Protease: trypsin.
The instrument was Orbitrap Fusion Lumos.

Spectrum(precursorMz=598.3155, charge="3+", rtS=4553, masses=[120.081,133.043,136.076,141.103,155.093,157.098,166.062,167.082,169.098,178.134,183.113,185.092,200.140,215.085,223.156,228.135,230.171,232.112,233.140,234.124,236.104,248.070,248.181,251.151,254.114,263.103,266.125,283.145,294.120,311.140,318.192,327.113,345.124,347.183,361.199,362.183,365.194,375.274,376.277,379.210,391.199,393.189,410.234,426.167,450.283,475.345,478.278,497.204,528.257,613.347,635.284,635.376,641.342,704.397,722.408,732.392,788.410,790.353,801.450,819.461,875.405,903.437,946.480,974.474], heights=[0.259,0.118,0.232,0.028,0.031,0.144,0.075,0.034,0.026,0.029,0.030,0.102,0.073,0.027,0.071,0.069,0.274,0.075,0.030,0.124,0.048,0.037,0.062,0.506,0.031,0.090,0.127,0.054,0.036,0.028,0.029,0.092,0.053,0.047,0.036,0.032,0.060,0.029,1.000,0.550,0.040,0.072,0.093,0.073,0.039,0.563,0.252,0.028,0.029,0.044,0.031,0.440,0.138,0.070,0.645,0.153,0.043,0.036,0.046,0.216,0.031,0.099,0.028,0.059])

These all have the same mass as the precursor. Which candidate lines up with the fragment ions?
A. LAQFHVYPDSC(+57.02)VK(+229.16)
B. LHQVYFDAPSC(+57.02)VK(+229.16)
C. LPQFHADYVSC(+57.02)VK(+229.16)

B fits best. Matched ions (b and y): 5 for A, 14 for B and 5 for C.

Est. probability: 99%
Peaks accounted for: y1 = 376.277, y2 = 475.345, y3 = 635.376, y3++ = 318.192, y4 = 722.408, y5 = 819.461, y5++ = 410.234, b2 = 251.151, b3 = 379.210, b4 = 478.278, b5 = 641.342, b6 = 788.410, b7 = 903.437, b8 = 974.474, y4-H2O = 704.397, y5-H2O = 801.450, b2-H2O = 233.140, b3-H2O = 361.199, b3-NH3 = 362.183, a2 = 223.156, a4 = 450.283, a5 = 613.347, a8 = 946.480, AP-CO internal = 141.103, PS-CO internal = 157.098, PS-H2O internal = 167.082, AP internal = 169.098, PS internal = 185.092, QV-CO internal = 200.140, QV internal = 228.135, SC(+57.02) internal = 248.070, FD internal = 263.103, HQ internal = 266.125, YF-CO internal = 283.145, YF internal = 311.140, PSC(+57.02)-H2O internal = 327.113, PSC(+57.02) internal = 345.124, HQV internal = 365.194, QVY internal = 391.199, YFD internal = 426.167, YFDA internal = 497.204, HQVY internal = 528.257, Imm-F = 120.081, Imm-C(cam) = 133.043, Imm-Y = 136.076, cleaved tag = 230.171